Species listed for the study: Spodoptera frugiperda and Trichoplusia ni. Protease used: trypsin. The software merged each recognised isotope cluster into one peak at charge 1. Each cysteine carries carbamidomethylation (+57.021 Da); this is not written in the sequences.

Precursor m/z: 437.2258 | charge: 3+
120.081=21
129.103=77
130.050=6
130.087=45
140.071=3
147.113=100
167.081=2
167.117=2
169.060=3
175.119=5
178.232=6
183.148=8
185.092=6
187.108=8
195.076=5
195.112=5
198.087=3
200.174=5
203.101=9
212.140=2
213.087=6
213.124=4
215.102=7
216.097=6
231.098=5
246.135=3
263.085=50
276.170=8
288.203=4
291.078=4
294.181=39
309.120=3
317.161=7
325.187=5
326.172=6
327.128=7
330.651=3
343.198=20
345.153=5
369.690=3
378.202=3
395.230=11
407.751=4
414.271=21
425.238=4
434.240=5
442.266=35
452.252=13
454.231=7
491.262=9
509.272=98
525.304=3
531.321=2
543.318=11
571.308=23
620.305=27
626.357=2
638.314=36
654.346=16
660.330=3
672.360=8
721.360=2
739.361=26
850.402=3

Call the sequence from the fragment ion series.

In neutral form, the 3+ precursor at m/z 437.2258 has a mass of 1308.656 Da.

y fragments, read from the C-terminus, starting with one water and one proton (19.018):
y1 147.113: +128.095 = K
y2 294.181: +147.068 = F
y3 395.230: +101.049 = T
y4 452.252: +57.022 = G
y5 509.272: +57.020 = G
y6 638.314: +129.042 = E
y7 739.361: +101.047 = T
Between the last y ion and the whole peptide (MH+): 570.30 = an unassigned stretch

b ions in order from the N-terminus, measured from a proton (1.007):
b? 343.198: +342.191 = a gap that could be R + W
b? 442.266: +99.068 = V
b? 571.308: +129.042 = E
b? 672.360: +101.052 = T

These singly charged ions give only part of the sequence: <342.191>VETEGGTFK.

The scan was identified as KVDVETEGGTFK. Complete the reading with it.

- KVD: calculated 342.190, observed 342.191
Peptide mass: 1308.656 Da (calculated).

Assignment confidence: very strong
Peak annotations: 120.081 = Imm-F; 129.103 = y1-18; 130.087 = y1-17; 147.113 = y1; 187.108 = int. VD-28; 198.087 = int. GGT-18; 200.174 = a2; 203.101 = int. ET-28; 213.087 = int. ET-18; 213.124 = b4-17(2+); 215.102 = int. VD; 216.097 = int. GGT; 231.098 = int. ET; 246.135 = y5-18(2+); 276.170 = y2-18; 294.181 = y2; 325.187 = b3-18; 326.172 = b3-17; 343.198 = b3; 378.202 = y3-17; 395.230 = y3; 414.271 = a4; 425.238 = b4-17; 434.240 = y4-18; 442.266 = b4; 452.252 = y4; 491.262 = y5-18; 509.272 = y5; 543.318 = a5; 571.308 = b5; 620.305 = y6-18; 638.314 = y6; 654.346 = b6-18; 672.360 = b6; 739.361 = y7; 850.402 = y8-18